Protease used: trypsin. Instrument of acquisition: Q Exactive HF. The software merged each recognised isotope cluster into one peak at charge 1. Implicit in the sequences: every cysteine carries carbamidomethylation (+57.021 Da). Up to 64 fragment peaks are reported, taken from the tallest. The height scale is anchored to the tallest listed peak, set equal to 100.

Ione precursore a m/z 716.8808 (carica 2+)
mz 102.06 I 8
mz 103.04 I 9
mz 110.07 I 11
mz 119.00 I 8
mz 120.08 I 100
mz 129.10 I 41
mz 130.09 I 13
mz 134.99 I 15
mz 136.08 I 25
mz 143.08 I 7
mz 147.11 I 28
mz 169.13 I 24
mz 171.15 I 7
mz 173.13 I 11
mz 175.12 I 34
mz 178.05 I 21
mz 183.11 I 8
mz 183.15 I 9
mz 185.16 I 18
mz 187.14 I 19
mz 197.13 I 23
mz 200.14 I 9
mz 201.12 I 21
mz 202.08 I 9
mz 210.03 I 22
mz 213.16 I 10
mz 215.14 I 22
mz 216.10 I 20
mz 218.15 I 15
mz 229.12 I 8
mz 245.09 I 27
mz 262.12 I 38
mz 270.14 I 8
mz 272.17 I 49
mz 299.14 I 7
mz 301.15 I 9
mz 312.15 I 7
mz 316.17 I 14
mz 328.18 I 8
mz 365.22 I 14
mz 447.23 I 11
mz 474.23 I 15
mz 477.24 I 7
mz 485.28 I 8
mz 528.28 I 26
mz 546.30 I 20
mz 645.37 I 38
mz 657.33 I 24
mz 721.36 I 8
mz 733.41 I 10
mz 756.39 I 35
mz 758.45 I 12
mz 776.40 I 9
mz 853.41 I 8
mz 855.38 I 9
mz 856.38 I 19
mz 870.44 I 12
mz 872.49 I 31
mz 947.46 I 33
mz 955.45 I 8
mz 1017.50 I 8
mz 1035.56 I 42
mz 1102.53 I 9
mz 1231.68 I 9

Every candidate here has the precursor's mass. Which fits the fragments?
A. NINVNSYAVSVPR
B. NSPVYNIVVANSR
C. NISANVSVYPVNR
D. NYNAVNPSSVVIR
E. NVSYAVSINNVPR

B: NSPVYNIVVANSR.

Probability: 0.99
Peaks accounted for:
1035.56	y9
645.37	y6
175.12	y1
872.49	y8
528.28	y5-H2O
136.08	imm(Y)
546.30	y5
474.23	int. PVYN
870.44	b8-NH3
758.45	y7
447.23	y4
202.08	b2
1231.68	y11
299.14	b3